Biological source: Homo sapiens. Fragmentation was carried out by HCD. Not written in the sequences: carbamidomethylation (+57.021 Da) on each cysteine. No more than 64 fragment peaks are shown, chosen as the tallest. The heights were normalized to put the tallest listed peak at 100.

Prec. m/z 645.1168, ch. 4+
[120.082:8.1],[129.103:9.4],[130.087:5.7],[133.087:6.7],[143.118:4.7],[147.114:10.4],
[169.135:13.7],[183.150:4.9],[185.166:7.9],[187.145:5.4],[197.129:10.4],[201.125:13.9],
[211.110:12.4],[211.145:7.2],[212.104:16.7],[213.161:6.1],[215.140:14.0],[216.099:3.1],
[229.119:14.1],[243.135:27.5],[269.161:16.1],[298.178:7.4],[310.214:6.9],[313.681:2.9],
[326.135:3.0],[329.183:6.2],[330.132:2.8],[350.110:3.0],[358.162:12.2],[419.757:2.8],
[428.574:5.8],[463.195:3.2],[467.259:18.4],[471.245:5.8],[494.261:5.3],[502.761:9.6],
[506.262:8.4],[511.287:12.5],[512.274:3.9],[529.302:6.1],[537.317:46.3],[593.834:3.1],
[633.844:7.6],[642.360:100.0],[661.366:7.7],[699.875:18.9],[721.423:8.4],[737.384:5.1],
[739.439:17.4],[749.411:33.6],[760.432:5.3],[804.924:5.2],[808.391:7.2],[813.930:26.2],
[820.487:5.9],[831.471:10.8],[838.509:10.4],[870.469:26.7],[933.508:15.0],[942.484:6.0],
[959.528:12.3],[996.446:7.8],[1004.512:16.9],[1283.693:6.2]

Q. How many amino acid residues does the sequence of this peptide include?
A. Its length is 23 residues.

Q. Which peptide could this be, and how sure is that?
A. QSLLSPLVLEVDPNIQAVRTQEK, probability 0.99

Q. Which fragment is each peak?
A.
* 642.36 = y11++
* 749.41 = y13++
* 243.14 = internal-LE
* 870.47 = y15++
* 813.93 = y14++
* 699.88 = y12++
* 739.44 = b7
* 212.10 = internal-PN
* 229.12 = internal-EV
* 215.14 = internal-LE-CO
* 201.13 = internal-SL
* 511.29 = b5-H2O
* 211.11 = internal-EV-H2O
* 959.53 = y8
* 831.47 = y7
* 147.11 = y1
* 838.51 = b8
* 129.10 = y1-H2O
* 721.42 = b7-H2O
* 185.17 = internal-LV-CO
* 661.37 = y5
* 633.84 = y11-NH3++
* 298.18 = internal-LSP
* 211.15 = internal-PL
* 310.21 = internal-PLV
* 329.18 = b3
* 213.16 = internal-LV
* 529.30 = b5
* 820.49 = b8-H2O
* 428.57 = y11+++
* 130.09 = y1-NH3
* 760.43 = y6
* 804.92 = y14-H2O++
* 183.15 = internal-PL-CO
* 512.27 = b5-NH3
* 593.83 = y10++
* 216.10 = b2

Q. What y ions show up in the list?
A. y1, y5, y6, y7, y8, y10, y11, y12, y13, y14 and y15.